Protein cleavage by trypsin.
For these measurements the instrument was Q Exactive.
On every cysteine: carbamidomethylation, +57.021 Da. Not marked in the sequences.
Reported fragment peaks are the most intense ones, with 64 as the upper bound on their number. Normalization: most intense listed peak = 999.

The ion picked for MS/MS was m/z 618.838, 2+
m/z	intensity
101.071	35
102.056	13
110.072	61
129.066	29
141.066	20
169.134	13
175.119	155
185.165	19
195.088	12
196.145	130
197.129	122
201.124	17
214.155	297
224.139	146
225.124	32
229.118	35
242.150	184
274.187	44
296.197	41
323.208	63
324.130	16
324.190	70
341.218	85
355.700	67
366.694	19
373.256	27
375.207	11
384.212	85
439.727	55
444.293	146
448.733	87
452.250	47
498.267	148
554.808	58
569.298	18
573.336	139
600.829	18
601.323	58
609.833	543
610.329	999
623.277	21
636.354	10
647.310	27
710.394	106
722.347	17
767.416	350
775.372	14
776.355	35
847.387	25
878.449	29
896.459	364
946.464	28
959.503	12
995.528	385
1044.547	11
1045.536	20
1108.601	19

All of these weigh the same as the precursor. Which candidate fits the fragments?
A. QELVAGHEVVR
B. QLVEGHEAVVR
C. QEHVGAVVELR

QLVEGHEAVVR, candidate B. Ion types: b and y; matched: 7 for A, 17 for B and 3 for C.

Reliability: 99%
Assignments: {"a1": 101.071, "E immonium": 102.056, "H immonium": 110.072, "y1": 175.119, "internal GH": 195.088, "internal VE-28": 201.124, "a2": 214.155, "b2-18": 224.139, "b2-17": 225.124, "internal VE": 229.118, "b2": 242.150, "y2": 274.187, "b3-18": 323.208, "internal EGH": 324.130, "b3-17": 324.190, "b3": 341.218, "y6^2+": 355.700, "y3": 373.256, "y7-18^2+": 375.207, "y7^2+": 384.212, "y8-18^2+": 439.727, "y4": 444.293, "y8^2+": 448.733, "b4-18": 452.250, "y9^2+": 498.267, "y10^2+": 554.808, "y5": 573.336, "prec-18^2+": 609.833, "prec-17^2+": 610.329, "b6-17": 647.310, "y6": 710.394, "y7": 767.416, "b7-18": 775.372, "b7-17": 776.355, "b8-17": 847.387, "y8-18": 878.449, "y8": 896.459, "b9-17": 946.464, "y9": 995.528, "b10-18": 1044.547, "b10-17": 1045.536, "y10": 1108.601}